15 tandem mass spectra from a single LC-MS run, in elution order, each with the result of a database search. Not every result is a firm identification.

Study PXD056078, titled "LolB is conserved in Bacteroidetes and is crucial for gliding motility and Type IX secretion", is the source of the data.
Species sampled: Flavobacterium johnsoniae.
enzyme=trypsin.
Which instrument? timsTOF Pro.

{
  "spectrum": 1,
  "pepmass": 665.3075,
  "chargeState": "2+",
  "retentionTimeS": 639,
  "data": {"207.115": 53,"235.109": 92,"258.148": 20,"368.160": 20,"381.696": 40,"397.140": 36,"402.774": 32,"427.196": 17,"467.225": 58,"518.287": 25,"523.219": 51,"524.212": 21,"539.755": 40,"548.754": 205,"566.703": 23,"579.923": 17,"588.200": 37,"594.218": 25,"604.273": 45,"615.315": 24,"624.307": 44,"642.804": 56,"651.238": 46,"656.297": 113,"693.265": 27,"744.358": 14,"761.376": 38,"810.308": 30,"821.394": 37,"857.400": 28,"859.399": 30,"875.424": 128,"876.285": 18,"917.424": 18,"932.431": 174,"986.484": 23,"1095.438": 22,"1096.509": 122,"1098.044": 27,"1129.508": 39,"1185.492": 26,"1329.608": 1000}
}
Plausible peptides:
* SFYGNENNKEK, very strong
Formula: C57H84N16O21
Bond coverage: 5 of 10
Source protein: Calcineurin-like phosphoesterase (SAMN05444388_102505, A0A1M5JGP1)
Labelled peaks: 207.115 (a2) | 235.109 (b2) | 258.148 (y2-H2O) | 368.160 (int FYG) | 518.287 (y4) | 615.315 (y5-NH3) | 656.297 (prec-H2O²⁺) | 744.358 (y6-NH3) | 761.376 (y6) | 857.400 (y7-H2O) | 875.424 (y7) | 932.431 (y8) | 1329.608 (prec)

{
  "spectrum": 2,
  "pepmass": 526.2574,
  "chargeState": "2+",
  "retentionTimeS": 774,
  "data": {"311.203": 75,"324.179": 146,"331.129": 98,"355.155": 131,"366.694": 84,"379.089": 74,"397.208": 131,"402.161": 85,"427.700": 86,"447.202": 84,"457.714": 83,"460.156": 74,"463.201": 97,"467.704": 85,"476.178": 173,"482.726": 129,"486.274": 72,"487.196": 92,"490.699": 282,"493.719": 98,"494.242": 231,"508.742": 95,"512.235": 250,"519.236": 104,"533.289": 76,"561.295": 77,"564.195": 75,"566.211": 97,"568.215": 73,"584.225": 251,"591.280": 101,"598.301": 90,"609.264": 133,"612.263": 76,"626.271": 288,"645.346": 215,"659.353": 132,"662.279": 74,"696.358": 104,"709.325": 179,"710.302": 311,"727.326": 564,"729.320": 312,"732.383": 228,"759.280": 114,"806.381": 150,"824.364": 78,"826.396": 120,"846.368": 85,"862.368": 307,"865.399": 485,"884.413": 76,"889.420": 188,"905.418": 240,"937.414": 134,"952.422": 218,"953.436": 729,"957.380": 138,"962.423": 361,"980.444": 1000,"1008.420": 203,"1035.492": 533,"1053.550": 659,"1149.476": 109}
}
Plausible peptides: unknown

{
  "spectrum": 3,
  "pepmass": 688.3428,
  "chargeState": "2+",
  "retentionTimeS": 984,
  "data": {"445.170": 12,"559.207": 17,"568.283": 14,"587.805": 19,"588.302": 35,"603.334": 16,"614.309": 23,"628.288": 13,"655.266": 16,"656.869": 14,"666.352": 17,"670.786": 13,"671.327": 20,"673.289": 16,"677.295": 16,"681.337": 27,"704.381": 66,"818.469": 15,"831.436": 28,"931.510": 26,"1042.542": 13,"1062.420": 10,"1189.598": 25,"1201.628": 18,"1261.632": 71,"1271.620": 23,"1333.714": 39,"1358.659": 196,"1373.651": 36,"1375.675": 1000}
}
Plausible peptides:
* NSGGENITWNRK, strong
Formula: C57H90N20O20
Bond coverage: 6 of 11
Source protein: SusC-like TonB-dependent receptor (Fjoh_0403, A5FMY7)
Labelled peaks: 445.170 (b5) | 559.207 (b6) | 587.805 (y10²⁺) | 603.334 (y4) | 655.266 (b7-NH3) | 704.381 (y5) | 931.510 (y7) | 1042.542 (y8-H2O) | 1261.632 (y11) | 1375.675 (prec)

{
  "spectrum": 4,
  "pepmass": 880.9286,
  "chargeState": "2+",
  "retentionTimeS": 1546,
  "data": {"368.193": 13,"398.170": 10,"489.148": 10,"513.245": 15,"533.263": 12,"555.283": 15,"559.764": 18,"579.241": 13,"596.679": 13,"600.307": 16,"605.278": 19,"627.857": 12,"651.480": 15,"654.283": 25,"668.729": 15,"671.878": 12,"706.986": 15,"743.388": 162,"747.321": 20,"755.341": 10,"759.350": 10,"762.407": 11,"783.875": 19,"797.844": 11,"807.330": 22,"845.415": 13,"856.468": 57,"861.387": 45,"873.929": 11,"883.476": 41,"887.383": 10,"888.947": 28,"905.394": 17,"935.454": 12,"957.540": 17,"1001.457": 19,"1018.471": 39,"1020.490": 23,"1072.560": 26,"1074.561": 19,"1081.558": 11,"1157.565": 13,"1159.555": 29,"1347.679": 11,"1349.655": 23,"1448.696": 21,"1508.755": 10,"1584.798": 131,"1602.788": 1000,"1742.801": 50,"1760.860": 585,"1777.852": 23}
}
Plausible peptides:
* SAPGTSTSSEIPLEEQK, strong
Formula: C73H121N19O31
Bond coverage: 7 of 16
Source protein: Cystathionine beta-lyase (BKM63_11720, A0A1J7BT71)
Labelled peaks: 533.263 (y4) | 743.388 (y6) | 856.468 (y7) | 887.383 (b10-H2O) | 905.394 (b10) | 1018.471 (b11) | 1072.560 (y9) | 1347.679 (y12) | 1448.696 (y13) | 1584.798 (y15-H2O) | 1602.788 (y15) | 1760.860 (prec)

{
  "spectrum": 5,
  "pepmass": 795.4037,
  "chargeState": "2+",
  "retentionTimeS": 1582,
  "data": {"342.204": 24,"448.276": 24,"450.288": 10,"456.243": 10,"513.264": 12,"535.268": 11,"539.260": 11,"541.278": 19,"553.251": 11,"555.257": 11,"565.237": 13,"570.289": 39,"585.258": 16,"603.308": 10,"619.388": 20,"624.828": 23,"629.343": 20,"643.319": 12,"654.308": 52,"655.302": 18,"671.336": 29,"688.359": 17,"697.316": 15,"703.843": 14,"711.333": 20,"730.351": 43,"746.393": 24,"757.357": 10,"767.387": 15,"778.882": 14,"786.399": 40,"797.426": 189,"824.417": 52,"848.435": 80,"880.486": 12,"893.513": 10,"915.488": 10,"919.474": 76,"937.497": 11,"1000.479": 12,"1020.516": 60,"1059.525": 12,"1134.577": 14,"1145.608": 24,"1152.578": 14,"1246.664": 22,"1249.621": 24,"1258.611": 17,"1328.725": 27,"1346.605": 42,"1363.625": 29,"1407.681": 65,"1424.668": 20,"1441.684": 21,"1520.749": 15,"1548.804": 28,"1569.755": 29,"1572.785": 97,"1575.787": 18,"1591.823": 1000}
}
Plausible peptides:
* ILDNNTADDAVTTVK, very strong
Formula: C66H112N18O27
Bond coverage: 7 of 14
Labelled peaks: 342.204 (b3) | 448.276 (y4) | 456.243 (b4) | 553.251 (b5-NH3) | 570.289 (b5) | 654.308 (b6-NH3) | 671.336 (b6) | 730.351 (y14-NH3²⁺) | 786.399 (prec-H2O²⁺) | 848.435 (y8) | 919.474 (y9) | 1020.516 (y10) | 1134.577 (y11) | 1346.605 (y13-NH3) | 1363.625 (y13)

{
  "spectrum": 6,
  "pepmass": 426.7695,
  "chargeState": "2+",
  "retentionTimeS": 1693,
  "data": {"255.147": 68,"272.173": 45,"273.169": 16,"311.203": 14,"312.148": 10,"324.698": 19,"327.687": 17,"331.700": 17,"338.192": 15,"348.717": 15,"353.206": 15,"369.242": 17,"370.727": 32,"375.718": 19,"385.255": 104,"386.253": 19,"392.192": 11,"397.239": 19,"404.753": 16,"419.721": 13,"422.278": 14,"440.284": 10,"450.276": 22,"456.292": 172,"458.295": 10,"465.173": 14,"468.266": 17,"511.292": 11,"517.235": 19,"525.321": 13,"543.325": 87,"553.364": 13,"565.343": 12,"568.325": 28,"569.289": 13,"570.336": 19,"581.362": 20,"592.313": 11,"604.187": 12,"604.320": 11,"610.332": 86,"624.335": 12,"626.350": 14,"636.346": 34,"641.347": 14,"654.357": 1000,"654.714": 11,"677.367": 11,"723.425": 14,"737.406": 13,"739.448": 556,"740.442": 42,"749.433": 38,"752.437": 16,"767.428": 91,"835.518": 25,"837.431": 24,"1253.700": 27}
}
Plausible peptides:
* LIT(-18.01)SALPR, moderate
Labelled peaks: 255.147 (y2-NH3) | 272.173 (y2) | 385.255 (y3) | 397.239 (b4) | 450.276 (b5-H2O) | 456.292 (y4) | 525.321 (y5-H2O) | 543.325 (y5) | 581.362 (b6) | 626.350 (y6) | 739.448 (y7)

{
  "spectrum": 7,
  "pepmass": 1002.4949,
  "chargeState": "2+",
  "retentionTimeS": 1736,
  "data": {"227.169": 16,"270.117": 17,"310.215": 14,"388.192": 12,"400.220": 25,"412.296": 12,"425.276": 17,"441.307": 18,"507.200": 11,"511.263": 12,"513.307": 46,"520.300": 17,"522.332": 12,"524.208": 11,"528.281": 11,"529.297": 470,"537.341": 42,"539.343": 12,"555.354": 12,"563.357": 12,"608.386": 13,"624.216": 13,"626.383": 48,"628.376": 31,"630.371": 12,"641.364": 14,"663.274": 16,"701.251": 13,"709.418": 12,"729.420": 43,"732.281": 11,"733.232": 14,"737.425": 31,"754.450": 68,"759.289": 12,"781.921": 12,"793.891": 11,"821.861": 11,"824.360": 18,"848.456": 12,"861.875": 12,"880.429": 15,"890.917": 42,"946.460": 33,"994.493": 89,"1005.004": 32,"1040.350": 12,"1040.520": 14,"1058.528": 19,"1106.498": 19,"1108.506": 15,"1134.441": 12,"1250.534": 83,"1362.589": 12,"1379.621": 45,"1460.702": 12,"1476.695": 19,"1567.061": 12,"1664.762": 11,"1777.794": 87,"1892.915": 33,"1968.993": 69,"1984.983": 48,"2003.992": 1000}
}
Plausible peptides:
* LIITNAQGSC(+57.02)GC(+57.02)TVPTSPK, very strong
Formula: C83H142N24O29S2
Bond coverage: 11 of 18
Source protein: DUF1573 domain-containing protein (SAMN05444388_101189, A0A1M5FZN7)
Labelled peaks: 400.220 (int ITNA) | 441.307 (b4) | 529.297 (y5) | 537.341 (b5-H2O) | 555.354 (b5) | 608.386 (b6-H2O) | 626.383 (b6) | 628.376 (y6) | 729.420 (y7) | 737.425 (b7-NH3) | 754.450 (b7) | 824.360 (y16-NH3²⁺) | 946.460 (y9) | 1040.520 (b10-H2O) | 1058.528 (b10) | 1106.498 (y10) | 1250.534 (y12) | 1664.762 (y16) | 1777.794 (y17) | 2003.992 (prec)

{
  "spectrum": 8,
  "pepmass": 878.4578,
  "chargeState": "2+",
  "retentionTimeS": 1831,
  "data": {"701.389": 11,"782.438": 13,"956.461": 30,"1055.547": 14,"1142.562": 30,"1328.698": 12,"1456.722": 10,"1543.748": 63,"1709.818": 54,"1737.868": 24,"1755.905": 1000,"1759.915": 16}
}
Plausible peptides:
* LVSEK(+57.02)SVTGSFGQGFR, very weak
Labelled peaks: 701.389 (b6) | 782.438 (b7-H2O) | 956.461 (y9) | 1142.562 (y11) | 1456.722 (y13) | 1543.748 (y14) | 1755.905 (prec)

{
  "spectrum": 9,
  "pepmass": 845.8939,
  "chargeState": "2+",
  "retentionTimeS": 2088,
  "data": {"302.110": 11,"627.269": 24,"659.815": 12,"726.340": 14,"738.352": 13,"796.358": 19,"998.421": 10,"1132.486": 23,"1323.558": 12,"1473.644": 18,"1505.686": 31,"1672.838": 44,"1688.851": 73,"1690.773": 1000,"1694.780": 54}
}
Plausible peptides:
* VSWDNYVTVSNADAK with a sodium ion in place of a proton (+21.982 Da); the site is not settled, weak
Labelled peaks: 627.269 (y6) | 726.340 (y7) | 796.358 (y14²⁺) | 1473.644 (b13) | 1690.773 (prec)

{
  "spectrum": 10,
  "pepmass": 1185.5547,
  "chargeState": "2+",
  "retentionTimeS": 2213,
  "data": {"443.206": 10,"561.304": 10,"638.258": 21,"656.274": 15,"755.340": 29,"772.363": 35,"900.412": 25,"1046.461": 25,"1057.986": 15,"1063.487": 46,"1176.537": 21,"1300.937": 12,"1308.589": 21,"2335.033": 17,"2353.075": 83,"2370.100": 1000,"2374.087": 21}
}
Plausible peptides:
* QQWTEVQYPQETQYDLTGR, strong
Formula: C104H152N28O36
Bond coverage: 5 of 18
Source protein: RagB/SusD domain protein (Fjoh_0404, A5FMX2)
Labelled peaks: 443.206 (b3) | 561.304 (y5) | 656.274 (b5-NH3) | 755.340 (b6-NH3) | 772.363 (b6) | 900.412 (b7) | 1046.461 (b8-NH3) | 1063.487 (b8) | 1176.537 (prec-H2O²⁺) | 2370.100 (prec)

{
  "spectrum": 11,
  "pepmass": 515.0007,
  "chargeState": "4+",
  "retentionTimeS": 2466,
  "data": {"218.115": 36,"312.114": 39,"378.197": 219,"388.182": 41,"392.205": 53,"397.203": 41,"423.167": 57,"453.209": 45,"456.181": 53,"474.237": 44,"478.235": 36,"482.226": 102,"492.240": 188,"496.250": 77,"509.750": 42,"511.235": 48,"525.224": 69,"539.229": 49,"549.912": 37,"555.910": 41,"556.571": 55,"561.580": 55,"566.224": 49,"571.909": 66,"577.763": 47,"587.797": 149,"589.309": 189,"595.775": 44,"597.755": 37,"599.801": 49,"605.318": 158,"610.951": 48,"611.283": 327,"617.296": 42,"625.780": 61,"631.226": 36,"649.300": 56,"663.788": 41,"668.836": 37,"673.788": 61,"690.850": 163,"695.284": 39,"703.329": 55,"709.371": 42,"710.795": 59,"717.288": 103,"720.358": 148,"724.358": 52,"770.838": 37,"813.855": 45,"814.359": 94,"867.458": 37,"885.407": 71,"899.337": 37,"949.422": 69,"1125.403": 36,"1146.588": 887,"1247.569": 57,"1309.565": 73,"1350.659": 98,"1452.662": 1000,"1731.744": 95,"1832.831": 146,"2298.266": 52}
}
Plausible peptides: unknown

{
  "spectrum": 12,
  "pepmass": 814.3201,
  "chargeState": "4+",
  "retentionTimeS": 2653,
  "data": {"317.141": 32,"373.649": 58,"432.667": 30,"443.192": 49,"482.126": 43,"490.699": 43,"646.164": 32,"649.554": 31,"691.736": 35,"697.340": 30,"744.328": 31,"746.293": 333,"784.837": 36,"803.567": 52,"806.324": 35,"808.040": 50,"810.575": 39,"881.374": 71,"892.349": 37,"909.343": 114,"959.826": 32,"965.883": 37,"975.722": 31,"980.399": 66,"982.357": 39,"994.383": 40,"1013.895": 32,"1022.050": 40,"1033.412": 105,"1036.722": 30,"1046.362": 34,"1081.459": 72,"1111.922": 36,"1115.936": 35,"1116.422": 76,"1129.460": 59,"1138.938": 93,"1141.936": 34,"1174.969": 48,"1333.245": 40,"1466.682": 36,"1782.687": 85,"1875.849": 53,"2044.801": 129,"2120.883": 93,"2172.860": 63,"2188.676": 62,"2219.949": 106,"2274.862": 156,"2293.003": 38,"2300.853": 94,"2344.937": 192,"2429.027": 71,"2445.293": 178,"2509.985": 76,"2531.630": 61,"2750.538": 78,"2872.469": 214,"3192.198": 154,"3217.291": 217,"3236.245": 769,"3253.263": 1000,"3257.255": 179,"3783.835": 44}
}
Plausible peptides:
* C(+57.02)RAENDYATEDFMM(+15.99)WYVAEQREEEK + a calcium ion in place of two protons (+37.947 Da) (site open), very weak
* C(+57.02)RAENDYATEDFM(+15.99)MWYVAEQREEEK + a calcium ion in place of two protons (+37.947 Da) (site open), very weak
The doubt is over which residue is modified.
Labelled peaks under the best match: 317.141 (b2) | 373.649 (b6²⁺) | 490.699 (b8²⁺) | 746.293 (b6) | 909.343 (b7) | 980.399 (b8) | 1013.895 (y15-H2O²⁺) | 1036.722 (b24³⁺) | 1129.460 (y17-NH3²⁺) | 1466.682 (y11) | 2044.801 (y15) | 2274.862 (y17)

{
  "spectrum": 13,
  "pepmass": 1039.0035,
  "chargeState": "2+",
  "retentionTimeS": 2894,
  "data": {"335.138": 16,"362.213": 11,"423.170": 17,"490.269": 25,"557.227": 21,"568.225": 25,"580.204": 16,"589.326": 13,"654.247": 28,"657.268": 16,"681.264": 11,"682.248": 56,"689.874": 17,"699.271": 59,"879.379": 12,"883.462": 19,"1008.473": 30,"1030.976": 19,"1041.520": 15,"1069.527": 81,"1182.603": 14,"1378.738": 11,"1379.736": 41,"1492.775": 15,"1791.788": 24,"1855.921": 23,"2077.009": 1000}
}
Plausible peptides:
* YGNSYNPVIGEFFVQNTK, strong
Formula: C96H137N23O29
Bond coverage: 8 of 17
Labelled peaks: 335.138 (b3) | 490.269 (y4) | 589.326 (y5) | 681.264 (b6-H2O) | 682.248 (b6-NH3) | 689.874 (y12²⁺) | 699.271 (b6) | 883.462 (y7) | 1008.473 (b9) | 1069.527 (y9) | 1182.603 (y10) | 1378.738 (y12) | 1492.775 (y13) | 2077.009 (prec)

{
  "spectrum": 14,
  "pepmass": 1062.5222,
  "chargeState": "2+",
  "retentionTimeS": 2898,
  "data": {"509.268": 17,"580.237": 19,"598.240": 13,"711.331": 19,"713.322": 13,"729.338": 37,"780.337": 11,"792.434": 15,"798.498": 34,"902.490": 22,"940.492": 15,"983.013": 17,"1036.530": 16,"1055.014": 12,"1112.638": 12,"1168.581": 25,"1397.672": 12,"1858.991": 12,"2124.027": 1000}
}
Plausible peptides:
* EN(+0.98)GGGSIINISSMASQYGIPK, weak
Labelled peaks: 598.240 (b7-H2O) | 711.331 (b8-H2O) | 729.338 (b8) | 792.434 (y7) | 940.492 (y19²⁺) | 1168.581 (y11) | 2124.027 (prec)

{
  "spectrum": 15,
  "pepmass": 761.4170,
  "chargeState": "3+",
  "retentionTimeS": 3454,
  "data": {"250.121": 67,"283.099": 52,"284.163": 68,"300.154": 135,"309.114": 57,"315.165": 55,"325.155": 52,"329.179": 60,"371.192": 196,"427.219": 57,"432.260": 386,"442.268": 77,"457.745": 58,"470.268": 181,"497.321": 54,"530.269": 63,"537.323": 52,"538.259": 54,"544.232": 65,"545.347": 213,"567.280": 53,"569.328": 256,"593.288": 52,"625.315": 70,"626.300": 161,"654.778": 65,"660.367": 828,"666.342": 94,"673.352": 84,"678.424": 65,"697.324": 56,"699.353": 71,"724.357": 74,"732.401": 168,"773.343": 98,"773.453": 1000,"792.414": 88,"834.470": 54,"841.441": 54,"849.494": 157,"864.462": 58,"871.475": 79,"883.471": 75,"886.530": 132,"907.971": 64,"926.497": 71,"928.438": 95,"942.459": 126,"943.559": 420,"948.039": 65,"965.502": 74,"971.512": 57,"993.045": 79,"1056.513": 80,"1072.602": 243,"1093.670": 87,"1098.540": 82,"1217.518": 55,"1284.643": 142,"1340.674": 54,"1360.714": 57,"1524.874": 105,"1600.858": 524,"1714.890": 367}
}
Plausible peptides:
* DAIAIVN(+0.98)PTSGAVEGILDLSGLR, weak
* DAIAIVNPTSGAVEGILDLSGLR isolated at M+1, weak
The 1 Da shift has two readings: isotope or deamidation.
Source protein: Glutamine cyclotransferase (BKM63_22030, A0A1J7CDB0)
Labelled peaks under the best match: 300.154 (b3) | 315.165 (int SGAV) | 371.192 (b4) | 432.260 (y4) | 545.347 (y5) | 660.367 (y6) | 773.453 (y7) | 841.441 (y17-H2O²⁺) | 886.530 (y8) | 943.559 (y9) | 965.502 (b10-H2O) | 1072.602 (y10)